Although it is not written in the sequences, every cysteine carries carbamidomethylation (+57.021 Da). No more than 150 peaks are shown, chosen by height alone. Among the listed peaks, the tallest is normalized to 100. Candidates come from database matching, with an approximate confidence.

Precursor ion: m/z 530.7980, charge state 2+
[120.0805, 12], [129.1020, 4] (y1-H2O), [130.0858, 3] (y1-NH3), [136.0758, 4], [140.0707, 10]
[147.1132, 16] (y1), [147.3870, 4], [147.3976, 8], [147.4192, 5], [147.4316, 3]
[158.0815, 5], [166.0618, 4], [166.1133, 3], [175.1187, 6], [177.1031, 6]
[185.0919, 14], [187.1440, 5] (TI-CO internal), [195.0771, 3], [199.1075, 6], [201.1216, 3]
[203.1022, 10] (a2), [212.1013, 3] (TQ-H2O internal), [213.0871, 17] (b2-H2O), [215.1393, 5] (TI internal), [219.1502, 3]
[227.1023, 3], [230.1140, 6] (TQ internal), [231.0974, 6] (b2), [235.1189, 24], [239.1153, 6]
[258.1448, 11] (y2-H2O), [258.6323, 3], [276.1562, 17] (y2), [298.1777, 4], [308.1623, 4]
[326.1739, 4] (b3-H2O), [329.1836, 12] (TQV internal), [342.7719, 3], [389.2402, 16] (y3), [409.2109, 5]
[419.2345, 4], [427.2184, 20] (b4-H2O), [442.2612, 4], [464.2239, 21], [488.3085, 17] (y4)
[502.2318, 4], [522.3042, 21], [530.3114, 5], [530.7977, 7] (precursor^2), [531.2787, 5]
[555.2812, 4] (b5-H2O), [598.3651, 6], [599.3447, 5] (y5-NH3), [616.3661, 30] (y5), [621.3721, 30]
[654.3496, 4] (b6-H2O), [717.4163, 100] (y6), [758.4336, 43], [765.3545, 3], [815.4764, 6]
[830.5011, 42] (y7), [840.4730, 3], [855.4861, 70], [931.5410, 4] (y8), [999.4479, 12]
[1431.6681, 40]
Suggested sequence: ETITQVIEK (confident)
Modifications: none; Formula: C46H81N11O17; Calculated monoisotopic mass: 1059.5812 Da; Share of listed intensity explained: 46%; Bond coverage: 8 of 8; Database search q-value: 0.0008; Protein: tRNA:m(4)X modification enzyme TRM13 (LOC113500164, A0A7E5W7R0); Taxon: Trichoplusia ni

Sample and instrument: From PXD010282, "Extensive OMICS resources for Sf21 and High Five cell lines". Species listed for the study: Spodoptera frugiperda and Trichoplusia ni. Recorded for this sample: strain: High Five; material: cells; extract: tryptic peptides, high pH reversed-phase prefractionated; method: MaxQuant Andromeda peak list, HCD FTMS. The proteins had been digested by trypsin. Processing: isotope clusters collapsed and converted to charge 1; other peaks left as measured.